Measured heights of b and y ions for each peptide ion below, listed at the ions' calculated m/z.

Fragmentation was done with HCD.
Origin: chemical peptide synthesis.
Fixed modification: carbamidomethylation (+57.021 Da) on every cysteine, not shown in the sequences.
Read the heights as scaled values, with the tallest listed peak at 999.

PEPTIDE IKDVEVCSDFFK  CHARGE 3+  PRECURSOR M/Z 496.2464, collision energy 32
147.113, 240 <y1>;
242.186, 90 <b2>;
293.166, 90 <b5++>;
294.181, 440 <y2>;
342.700, 30 <b6++>;
357.213, 140 <b3>;
402.173, 190 <y6++>;
441.250, 410 <y3>;
451.707, 20 <y7++>;
456.282, 120 <b4>;
556.277, 240 <y4>;
585.324, 559 <b5>;
643.309, 989 <y5>;
684.393, 200 <b6>;
687.324, 100 <y11++>;
803.339, 999 <y6>;
844.423, 20 <b7>;
902.408, 160 <y7>;
1031.450, 30 <y8>;
1130.519, 10 <y9>;
1245.546, 20 <y10>

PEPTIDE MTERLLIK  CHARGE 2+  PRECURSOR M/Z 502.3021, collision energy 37
147.113, 559 <y1>;
233.095, 40 <b2>;
259.623, 30 <b4++>;
260.197, 170 <y2>;
316.165, 60 <b5++>;
373.281, 20 <y3>;
436.782, 50 <y7++>;
486.365, 10 <y4>;
518.239, 290 <b4>;
631.323, 450 <b5>;
642.466, 50 <y5>;
744.407, 999 <b6>;
771.509, 170 <y6>;
857.491, 250 <b7>;
872.556, 360 <y7>

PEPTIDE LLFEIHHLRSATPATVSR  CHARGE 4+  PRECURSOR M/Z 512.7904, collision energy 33
175.119, 90 <y1>;
227.175, 190 <b2>;
231.637, 10 <y4++>;
262.151, 100 <y2>;
315.682, 150 <y6++>;
361.219, 110 <y3>;
366.206, 20 <y7++>;
432.577, 40 <y12+++>;
462.267, 320 <y4>;
478.264, 210 <y13+++>;
503.286, 20 <b4>;
515.958, 140 <y14+++>;
523.291, 100 <y10++>;
533.304, 150 <y5>;
558.973, 80 <y15+++>;
579.833, 240 <y11++>;
580.340, 150 <b9++>;
607.995, 999 <y16+++>;
630.357, 310 <y6>;
645.690, 300 <y17+++>;
648.363, 749 <y12++>;
659.375, 50 <b11++>;
709.899, 100 <b12++>;
716.892, 589 <y13++>;
731.405, 60 <y7>;
753.429, 10 <b6>;
758.425, 10 <b13++>;
773.434, 340 <y14++>;
793.944, 40 <b14++>;
802.442, 20 <y8>;
837.955, 280 <y15++>;
844.468, 10 <b15++>;
889.474, 60 <y9>;
890.488, 30 <b7>;
911.490, 60 <y16++>

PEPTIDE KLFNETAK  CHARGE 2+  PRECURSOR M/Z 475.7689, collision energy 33
147.113, 305 <y1>;
218.150, 166 <y2>;
242.186, 69 <b2>;
319.198, 250 <y3>;
389.255, 55 <b3>;
448.240, 125 <y4>;
503.298, 14 <b4>;
562.283, 222 <y5>;
632.340, 55 <b5>;
709.352, 999 <y6>;
733.388, 42 <b6>;
804.425, 97 <b7>;
822.436, 721 <y7>

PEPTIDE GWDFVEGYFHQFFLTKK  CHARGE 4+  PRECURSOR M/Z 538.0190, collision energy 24
147.113, 30 <y1>;
244.108, 619 <b2>;
359.135, 210 <b3>;
376.255, 30 <y3>;
472.587, 70 <y11+++>;
489.340, 60 <y4>;
506.203, 80 <b4>;
515.601, 10 <y12+++>;
524.801, 40 <y8++>;
548.624, 140 <y13+++>;
597.647, 150 <y14+++>;
598.335, 190 <y9++>;
605.272, 70 <b5>;
635.989, 230 <y15+++>;
679.866, 80 <y10++>;
708.377, 679 <y11++>;
757.330, 10 <b12++>;
772.898, 999 <y12++>;
783.476, 20 <y6>;
822.433, 679 <y13++>;
911.535, 20 <y7>

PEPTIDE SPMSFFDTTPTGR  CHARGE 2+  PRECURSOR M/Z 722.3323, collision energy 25
175.119, 40 <y1>;
185.092, 210 <b2>;
232.140, 30 <y2>;
316.133, 150 <b3>;
403.165, 310 <b4>;
430.241, 460 <y4>;
521.254, 10 <y9++>;
531.289, 180 <y5>;
550.233, 160 <b5>;
564.770, 20 <y10++>;
630.290, 100 <y11++>;
632.336, 300 <y6>;
678.816, 450 <y12++>;
697.301, 110 <b6>;
747.363, 529 <y7>;
812.328, 130 <b7>;
894.432, 999 <y8>;
913.376, 50 <b8>;
1014.424, 50 <b9>;
1041.500, 589 <y9>;
1128.532, 819 <y10>;
1259.573, 250 <y11>

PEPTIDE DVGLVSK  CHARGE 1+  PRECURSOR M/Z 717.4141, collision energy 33
147.113, 110 <y1>;
215.103, 150 <b2>;
234.145, 470 <y2>;
272.124, 999 <b3>;
333.213, 509 <y3>;
385.208, 889 <b4>;
446.297, 80 <y4>;
484.277, 180 <b5>;
503.319, 240 <y5>;
571.309, 30 <b6>;
602.387, 160 <y6>

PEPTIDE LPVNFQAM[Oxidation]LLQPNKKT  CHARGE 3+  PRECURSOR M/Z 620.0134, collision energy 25
120.066, 481 <y1>;
211.144, 407 <b2>;
248.160, 111 <y2>;
294.179, 148 <y5++>;
310.213, 185 <b3>;
358.208, 111 <y6++>;
414.751, 111 <y7++>;
424.255, 185 <b4>;
571.324, 148 <b5>;
580.329, 148 <y10++>;
587.351, 999 <y5>;
644.358, 185 <y11++>;
699.382, 222 <b6>;
715.410, 222 <y6>;
717.892, 407 <y12++>;
770.420, 222 <b7>;
774.914, 925 <y13++>;
824.448, 481 <y14++>;
828.494, 111 <y7>;
869.987, 185 <b15++>;
872.974, 592 <y15++>;
917.455, 296 <b8>;
1030.539, 444 <b9>;
1143.623, 74 <b10>

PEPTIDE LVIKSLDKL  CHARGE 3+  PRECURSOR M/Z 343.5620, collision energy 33
132.102, 210 <y1>;
213.160, 290 <b2>;
260.197, 649 <y2>;
352.221, 290 <y6++>;
375.224, 569 <y3>;
408.763, 70 <y7++>;
458.297, 30 <y8++>;
488.308, 190 <y4>;
541.371, 20 <b5>;
575.340, 909 <y5>;
703.435, 999 <y6>;
816.519, 90 <y7>

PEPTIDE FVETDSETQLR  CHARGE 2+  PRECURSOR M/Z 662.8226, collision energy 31
175.119, 110 <y1>;
247.144, 410 <b2>;
288.203, 70 <y2>;
376.187, 70 <b3>;
416.262, 60 <y3>;
517.309, 220 <y4>;
646.352, 110 <y5>;
733.384, 390 <y6>;
848.411, 320 <y7>;
949.458, 629 <y8>;
1078.501, 999 <y9>;
1177.570, 60 <y10>